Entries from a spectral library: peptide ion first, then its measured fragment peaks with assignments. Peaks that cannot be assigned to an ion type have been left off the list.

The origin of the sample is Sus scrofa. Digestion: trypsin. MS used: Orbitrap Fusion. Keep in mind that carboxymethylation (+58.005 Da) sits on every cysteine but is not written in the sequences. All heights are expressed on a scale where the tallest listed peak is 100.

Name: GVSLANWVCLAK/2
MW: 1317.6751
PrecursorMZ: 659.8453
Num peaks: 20
129.102 58 a2
130.086 9 y1-NH3
147.113 13 y1
157.097 10 b2
200.139 5 y2-H2O
201.123 16 y2-NH3
218.149 11 y2
226.118 22 b3-H2O
244.129 26 b3
272.163 5 int. SLA
331.232 5 y3
339.204 12 b4-H2O
492.249 29 y4
591.320 21 y5
711.350 6 b7-NH3
777.399 22 y6
891.441 66 y7
962.479 100 y8
1075.563 18 y9
1162.595 36 y10
Est. probability: 99%